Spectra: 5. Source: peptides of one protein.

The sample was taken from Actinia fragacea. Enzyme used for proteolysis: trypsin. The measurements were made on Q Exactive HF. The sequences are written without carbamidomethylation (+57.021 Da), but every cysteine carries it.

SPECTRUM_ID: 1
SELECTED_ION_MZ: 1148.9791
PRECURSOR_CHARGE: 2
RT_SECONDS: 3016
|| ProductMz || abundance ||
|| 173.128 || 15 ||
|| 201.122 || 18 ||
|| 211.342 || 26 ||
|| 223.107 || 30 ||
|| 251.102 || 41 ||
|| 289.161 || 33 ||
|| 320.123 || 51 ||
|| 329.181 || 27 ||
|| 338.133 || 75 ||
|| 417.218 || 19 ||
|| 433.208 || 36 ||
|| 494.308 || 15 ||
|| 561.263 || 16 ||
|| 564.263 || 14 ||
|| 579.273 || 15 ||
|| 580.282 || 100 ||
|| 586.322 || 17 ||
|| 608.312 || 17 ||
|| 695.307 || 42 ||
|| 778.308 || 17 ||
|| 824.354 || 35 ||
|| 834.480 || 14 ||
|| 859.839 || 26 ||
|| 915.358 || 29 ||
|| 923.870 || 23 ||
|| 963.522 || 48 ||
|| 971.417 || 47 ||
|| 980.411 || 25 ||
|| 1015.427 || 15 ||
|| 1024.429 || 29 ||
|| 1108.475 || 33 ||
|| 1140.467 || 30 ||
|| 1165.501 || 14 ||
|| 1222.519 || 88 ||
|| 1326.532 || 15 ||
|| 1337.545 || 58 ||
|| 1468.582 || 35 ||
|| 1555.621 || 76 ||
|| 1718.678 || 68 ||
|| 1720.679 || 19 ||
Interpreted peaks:
mz,ion
580.282,y5
1222.519,y11
1337.545,y12
971.417,y8
695.307,y6
251.102,internal YS
824.354,y7
1108.475,y9
289.161,y3
1140.467,precursor-NH3++
223.107,internal YS-CO
417.218,y4
1326.532,b12
1165.501,y10
Suggested sequence: TYAVQYSM(ox)DGGHFEDYQGGR
Est. probability: 0.99

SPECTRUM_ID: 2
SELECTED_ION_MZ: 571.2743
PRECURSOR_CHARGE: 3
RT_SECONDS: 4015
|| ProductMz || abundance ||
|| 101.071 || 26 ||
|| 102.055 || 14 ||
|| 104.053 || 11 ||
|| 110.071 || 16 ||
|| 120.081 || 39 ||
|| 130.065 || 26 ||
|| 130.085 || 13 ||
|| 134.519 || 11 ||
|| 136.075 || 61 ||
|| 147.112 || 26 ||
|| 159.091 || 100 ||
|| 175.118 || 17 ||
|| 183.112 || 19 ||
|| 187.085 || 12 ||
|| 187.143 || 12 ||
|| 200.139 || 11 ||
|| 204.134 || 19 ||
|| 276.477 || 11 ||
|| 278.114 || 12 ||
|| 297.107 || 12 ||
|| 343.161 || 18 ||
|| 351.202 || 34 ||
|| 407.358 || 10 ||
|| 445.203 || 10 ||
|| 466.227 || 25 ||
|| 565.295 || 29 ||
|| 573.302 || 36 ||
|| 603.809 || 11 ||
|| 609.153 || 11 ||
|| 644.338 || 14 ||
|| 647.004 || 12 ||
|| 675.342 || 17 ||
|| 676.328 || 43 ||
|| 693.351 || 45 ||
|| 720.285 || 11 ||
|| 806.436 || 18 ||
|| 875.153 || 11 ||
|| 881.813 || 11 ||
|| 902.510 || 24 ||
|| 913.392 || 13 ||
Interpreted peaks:
mz,ion
159.091,imm. W
136.075,imm. Y
693.351,y6
676.328,y6-NH3
120.081,imm. F
351.202,y3
565.295,y5
147.112,y1
101.071,imm. Q
466.227,y4
204.134,y2
806.436,y7
343.161,internal QVD
675.342,y6-H2O
102.055,imm. E
130.085,y1-NH3
278.114,b2
720.285,b6
Suggested sequence: YNNAEQWLQVDFGK
Est. probability: 0.99

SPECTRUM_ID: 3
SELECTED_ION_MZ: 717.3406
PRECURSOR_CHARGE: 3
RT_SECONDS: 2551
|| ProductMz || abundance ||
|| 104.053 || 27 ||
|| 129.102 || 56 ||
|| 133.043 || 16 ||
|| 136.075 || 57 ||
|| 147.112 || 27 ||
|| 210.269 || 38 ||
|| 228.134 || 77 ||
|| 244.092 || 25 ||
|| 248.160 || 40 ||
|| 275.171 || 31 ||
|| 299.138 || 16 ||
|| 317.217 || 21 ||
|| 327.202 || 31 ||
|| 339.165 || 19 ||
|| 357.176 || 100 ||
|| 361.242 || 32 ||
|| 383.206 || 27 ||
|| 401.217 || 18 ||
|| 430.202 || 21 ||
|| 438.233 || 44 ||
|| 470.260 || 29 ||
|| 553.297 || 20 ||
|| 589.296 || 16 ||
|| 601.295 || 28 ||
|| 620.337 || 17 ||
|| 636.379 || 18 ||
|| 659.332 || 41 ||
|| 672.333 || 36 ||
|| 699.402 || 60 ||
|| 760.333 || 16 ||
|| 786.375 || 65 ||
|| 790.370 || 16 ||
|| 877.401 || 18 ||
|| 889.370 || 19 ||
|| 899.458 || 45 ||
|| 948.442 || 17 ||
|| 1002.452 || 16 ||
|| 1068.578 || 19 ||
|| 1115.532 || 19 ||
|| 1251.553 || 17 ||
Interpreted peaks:
mz,ion
357.176,internal ELN
228.134,internal LN
786.375,y7
136.075,imm. Y
129.102,y1-H2O
899.458,y8
438.233,y4
659.332,b6
672.333,y6
275.171,y3
601.295,y5
147.112,y1
104.053,imm. M
430.202,b8-H2O++
339.165,internal ELN-H2O
1115.532,y10
877.401,b8
948.442,b9
1251.553,b12
790.370,b7
1002.452,b19++
Suggested sequence: KISDSQMSASSELNAYYGAK
Est. probability: 0.99

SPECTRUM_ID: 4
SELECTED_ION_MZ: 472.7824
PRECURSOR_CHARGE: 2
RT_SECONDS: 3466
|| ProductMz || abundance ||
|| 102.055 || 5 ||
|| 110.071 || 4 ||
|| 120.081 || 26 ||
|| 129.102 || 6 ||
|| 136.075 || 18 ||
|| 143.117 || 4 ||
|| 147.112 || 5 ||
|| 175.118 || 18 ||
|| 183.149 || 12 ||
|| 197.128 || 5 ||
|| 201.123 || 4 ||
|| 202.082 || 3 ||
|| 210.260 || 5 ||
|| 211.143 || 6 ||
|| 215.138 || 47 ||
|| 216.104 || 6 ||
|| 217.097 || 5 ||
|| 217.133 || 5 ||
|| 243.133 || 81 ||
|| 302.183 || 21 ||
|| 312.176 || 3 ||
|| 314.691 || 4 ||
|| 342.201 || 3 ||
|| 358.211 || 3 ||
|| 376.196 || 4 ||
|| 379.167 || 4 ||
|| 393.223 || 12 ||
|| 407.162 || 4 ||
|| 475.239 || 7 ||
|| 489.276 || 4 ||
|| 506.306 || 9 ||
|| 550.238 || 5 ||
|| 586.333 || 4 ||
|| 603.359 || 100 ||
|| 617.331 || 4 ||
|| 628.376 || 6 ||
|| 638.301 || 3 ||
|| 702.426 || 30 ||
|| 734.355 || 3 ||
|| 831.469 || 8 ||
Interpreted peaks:
mz,ion
603.359,y5
243.133,b2
215.138,a2
702.426,y6
120.081,imm. F
302.183,y5++
175.118,y1
393.223,y3
183.149,internal PI-CO
506.306,y4
831.469,y7
211.143,internal PI
197.128,internal VP
102.055,imm. E
489.276,y4-NH3
376.196,y3-NH3
586.333,y5-NH3
342.201,b3
358.211,internal PIF
Suggested sequence: LEVPIFAR
Est. probability: 0.99

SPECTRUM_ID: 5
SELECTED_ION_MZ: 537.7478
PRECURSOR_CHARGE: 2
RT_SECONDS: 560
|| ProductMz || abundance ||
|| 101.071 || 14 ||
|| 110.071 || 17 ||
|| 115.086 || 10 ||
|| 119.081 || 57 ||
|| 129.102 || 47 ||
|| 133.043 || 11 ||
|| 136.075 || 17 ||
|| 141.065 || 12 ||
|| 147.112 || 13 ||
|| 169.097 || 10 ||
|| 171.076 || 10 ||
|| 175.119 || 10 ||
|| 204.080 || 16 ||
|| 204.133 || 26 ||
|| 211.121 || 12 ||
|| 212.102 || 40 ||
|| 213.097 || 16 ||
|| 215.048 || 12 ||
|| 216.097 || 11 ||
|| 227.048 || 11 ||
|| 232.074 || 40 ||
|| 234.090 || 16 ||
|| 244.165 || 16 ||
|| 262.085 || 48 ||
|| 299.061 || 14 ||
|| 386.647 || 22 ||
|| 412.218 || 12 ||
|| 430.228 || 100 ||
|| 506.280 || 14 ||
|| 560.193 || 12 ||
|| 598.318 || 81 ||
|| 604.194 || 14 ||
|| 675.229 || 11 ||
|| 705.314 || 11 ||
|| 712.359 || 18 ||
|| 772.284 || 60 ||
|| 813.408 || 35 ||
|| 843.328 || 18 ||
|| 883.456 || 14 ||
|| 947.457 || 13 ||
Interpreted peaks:
mz,ion
430.228,y4
598.318,y6
262.085,b2
129.102,y1-H2O
813.408,y8
204.133,y2
712.359,y7
234.090,a2
147.112,y1
412.218,y4-H2O
133.043,imm. C(cam)
Suggested sequence: TCTNPAPEGK
Est. probability: 0.99

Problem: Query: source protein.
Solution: Uncharacterized protein LOC116298543 (LOC116298543, A0A6P8ICS9, Actinia tenebrosa).